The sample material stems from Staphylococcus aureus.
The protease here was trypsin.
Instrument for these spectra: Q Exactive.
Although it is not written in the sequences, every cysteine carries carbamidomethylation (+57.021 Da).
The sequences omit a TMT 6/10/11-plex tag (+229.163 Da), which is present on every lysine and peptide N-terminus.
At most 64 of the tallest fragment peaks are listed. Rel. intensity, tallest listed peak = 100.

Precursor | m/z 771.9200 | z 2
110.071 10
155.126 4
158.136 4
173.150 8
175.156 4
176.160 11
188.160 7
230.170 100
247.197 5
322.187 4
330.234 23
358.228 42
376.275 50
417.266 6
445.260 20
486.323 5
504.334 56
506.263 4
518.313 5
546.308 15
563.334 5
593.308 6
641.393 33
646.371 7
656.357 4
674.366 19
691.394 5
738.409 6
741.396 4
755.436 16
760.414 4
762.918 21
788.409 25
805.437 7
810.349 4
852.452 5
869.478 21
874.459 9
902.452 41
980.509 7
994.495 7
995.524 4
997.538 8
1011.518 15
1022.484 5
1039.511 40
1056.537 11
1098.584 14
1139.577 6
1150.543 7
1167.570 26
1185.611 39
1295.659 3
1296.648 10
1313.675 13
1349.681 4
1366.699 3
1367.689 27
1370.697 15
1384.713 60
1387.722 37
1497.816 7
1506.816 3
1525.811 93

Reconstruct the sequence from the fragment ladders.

The precursor's neutral mass is 1541.825 Da, given m/z 771.9200 and charge 2+.

y series, read from the C-terminus, starting from water plus a proton (19.018):
y1 376.275: +357.257 = K(+229.16)
y2 504.334: +128.059 = Q
y3 641.393: +137.059 = H
y4 755.436: +114.043 = N
y5 869.478: +114.042 = N
y6 997.538: +128.060 = Q
y7 1098.584: +101.046 = T
y8 1185.611: +87.027 = S
Spacing between the final y ion and MH+: 357.22 = Q with the terminal +229.16

From the N-terminus, the b series, with one proton (1.007) as its origin:
b1 358.228: +357.221 = Q with the terminal +229.16
b2 445.260: +87.032 = S
b3 546.308: +101.048 = T
b4 674.366: +128.058 = Q
b5 788.409: +114.043 = N
b6 902.452: +114.043 = N
b7 1039.511: +137.059 = H
b8 1167.570: +128.059 = Q
Interval from the last b ion to the full peptide (MH+ less H2O): 357.25 = K(+229.16)

Peptide matched to the spectrum: QSTQNNHQK, computed mass 1541.832 Da.

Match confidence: 99%
Assignments:
  376.28 y1
  504.33 y2
  641.39 y3
  755.44 y4
  869.48 y5
  997.54 y6
  1098.58 y7
  1185.61 y8
  593.31 y8^2
  358.23 b1
  445.26 b2
  546.31 b3
  674.37 b4
  788.41 b5
  902.45 b6
  1039.51 b7
  1167.57 b8
  486.32 y2-18
  738.41 y4-17
  852.45 y5-17
  980.51 y6-17
  656.36 b4-18
  1022.48 b7-17
  1150.54 b8-17
  330.23 a1
  417.27 a2
  518.31 a3
  646.37 a4
  760.41 a5
  874.46 a6
  1011.52 a7
  1139.58 a8
  762.92 parent-18^2
  110.07 imm(H)
  230.17 cleaved tag